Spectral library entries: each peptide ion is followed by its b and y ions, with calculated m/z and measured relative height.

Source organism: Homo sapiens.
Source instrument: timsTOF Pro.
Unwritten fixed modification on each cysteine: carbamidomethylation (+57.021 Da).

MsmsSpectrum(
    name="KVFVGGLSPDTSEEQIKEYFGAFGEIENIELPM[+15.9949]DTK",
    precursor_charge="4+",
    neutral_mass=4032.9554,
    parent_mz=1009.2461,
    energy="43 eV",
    msms=[(248.160, 18.2, "y2"), (360.683, 19.2, "y6 2+"), (363.187, 8.5, "y3"), (375.239, 17.2, "b3"), (425.205, 19.5, "y7 2+"), (443.263, 13.6, "b9 2+"), (474.307, 41.5, "b4"), (510.223, 22.8, "y4"), (531.329, 15.1, "b5"), (588.350, 12.8, "b6"), (607.276, 100.0, "y5"), (659.832, 14.6, "y11 2+"), (701.434, 20.8, "b7"), (720.360, 35.9, "y6"), (723.859, 17.2, "b14 2+"), (787.888, 15.6, "b15 2+"), (788.466, 8.5, "b8"), (844.430, 12.3, "b16 2+"), (849.402, 23.3, "y7"), (861.916, 17.7, "y15 2+"), (962.486, 5.6, "y8"), (972.999, 28.5, "b18 2+"), (1000.546, 12.0, "b10"), (1054.531, 23.8, "b19 2+"), (1076.529, 17.4, "y9"), (1101.594, 10.0, "b11"), (1128.065, 9.0, "b20 2+"), (1156.576, 19.2, "b21 2+"), (1188.626, 7.2, "b12"), (1192.094, 28.2, "b22 2+"), (1205.572, 12.8, "y10"), (1230.604, 7.4, "y21 2+"), (1265.629, 12.0, "b23 2+"), (1294.139, 16.7, "b24 2+"), (1294.633, 14.6, "y22 2+"), (1317.668, 13.6, "b13"), (1318.656, 3.3, "y11"), (1358.661, 15.6, "b25 2+"), (1359.154, 14.4, "y23 2+"), (1415.203, 6.4, "b26 2+"), (1479.724, 7.2, "b27 2+"), (1536.745, 20.3, "b28 2+"), (1657.809, 6.4, "b30 2+"), (1687.854, 3.1, "b16")]
)

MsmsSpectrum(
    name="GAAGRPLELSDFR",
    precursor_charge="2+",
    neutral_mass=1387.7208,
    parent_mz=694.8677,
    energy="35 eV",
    msms=[(200.103, 0.5, "b3"), (257.124, 5.2, "b4"), (322.187, 100.0, "y2"), (413.226, 29.8, "b5"), (437.214, 3.3, "y3"), (510.278, 1.4, "b6"), (524.246, 3.7, "y4"), (623.362, 3.3, "b7"), (637.330, 18.4, "y5"), (752.405, 18.8, "b8"), (766.373, 5.2, "y6"), (865.489, 9.0, "b9"), (879.457, 4.7, "y7"), (952.521, 5.4, "b10"), (976.510, 22.8, "y8"), (1067.548, 81.0, "b11"), (1189.632, 1.1, "y10"), (1214.616, 3.1, "b12"), (1331.707, 0.9, "y12")]
)

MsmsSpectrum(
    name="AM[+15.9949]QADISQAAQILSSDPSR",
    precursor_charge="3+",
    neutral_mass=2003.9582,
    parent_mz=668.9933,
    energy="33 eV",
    msms=[(347.138, 40.3, "b3"), (359.204, 100.0, "y3"), (418.175, 47.6, "b4"), (474.231, 72.6, "y4"), (533.202, 37.1, "b5"), (561.263, 65.3, "y5"), (646.286, 43.6, "b6"), (648.295, 66.1, "y6"), (733.319, 17.7, "b7"), (761.379, 62.1, "y7"), (861.377, 31.4, "b8"), (874.463, 24.2, "y8"), (932.414, 33.1, "b9"), (1002.521, 9.7, "y9"), (1003.451, 39.5, "b10"), (1131.510, 16.9, "b11")]
)

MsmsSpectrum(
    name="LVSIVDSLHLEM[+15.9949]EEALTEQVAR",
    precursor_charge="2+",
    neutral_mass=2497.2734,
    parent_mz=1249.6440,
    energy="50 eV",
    msms=[(473.283, 100.0, "y4"), (602.326, 92.7, "y5"), (627.371, 72.0, "b6"), (703.373, 29.3, "y6"), (714.403, 63.4, "b7"), (964.546, 13.4, "b9")]
)

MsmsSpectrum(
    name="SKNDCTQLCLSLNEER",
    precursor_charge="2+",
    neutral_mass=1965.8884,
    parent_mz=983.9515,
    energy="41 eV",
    msms=[(304.162, 61.1, "y2"), (330.177, 72.2, "b3"), (445.204, 100.0, "b4"), (547.247, 50.0, "y4"), (605.235, 75.0, "b5"), (660.331, 48.6, "y5"), (706.282, 73.6, "b6"), (747.363, 94.4, "y6"), (834.341, 38.9, "b7"), (860.447, 80.6, "y7"), (947.425, 62.5, "b8"), (1020.478, 59.7, "y8"), (1133.562, 76.4, "y9"), (1362.668, 38.9, "y11")]
)

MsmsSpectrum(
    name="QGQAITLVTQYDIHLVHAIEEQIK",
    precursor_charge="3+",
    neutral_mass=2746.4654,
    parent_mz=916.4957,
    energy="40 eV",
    msms=[(314.146, 93.1, "b3"), (385.183, 50.0, "b4"), (388.255, 63.8, "y3"), (498.267, 78.5, "b5"), (517.298, 35.4, "y4"), (590.340, 46.6, "y10 2+"), (599.315, 53.5, "b6"), (646.341, 40.5, "y5"), (712.399, 26.7, "b7"), (715.412, 26.7, "y12 2+"), (759.425, 10.3, "y6"), (772.925, 37.1, "y13 2+"), (830.462, 19.0, "y7"), (841.449, 19.0, "b15 2+"), (854.457, 42.2, "y14 2+"), (890.983, 9.5, "b16 2+"), (918.486, 60.4, "y15 2+"), (967.521, 70.7, "y8"), (969.010, 50.9, "y16 2+"), (1018.544, 91.4, "y17 2+"), (1040.573, 27.6, "b10"), (1066.589, 24.1, "y9"), (1075.086, 100.0, "y18 2+"), (1125.610, 78.5, "y19 2+"), (1182.152, 61.2, "y20 2+"), (1217.671, 8.6, "y21 2+"), (1281.700, 22.4, "y22 2+"), (1310.211, 29.3, "y23 2+")]
)

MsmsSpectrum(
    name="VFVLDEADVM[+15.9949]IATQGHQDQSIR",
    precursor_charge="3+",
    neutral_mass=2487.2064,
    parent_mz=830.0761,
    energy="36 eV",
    msms=[(346.213, 100.0, "b3"), (459.297, 51.7, "b4"), (503.294, 72.4, "y4"), (585.286, 40.2, "y10 2+"), (750.865, 51.7, "y13 2+"), (883.438, 79.3, "y7"), (893.431, 93.1, "y16 2+"), (940.460, 31.0, "y8"), (957.952, 46.0, "y17 2+"), (1015.466, 63.2, "y18 2+"), (1121.542, 14.9, "y20 2+")]
)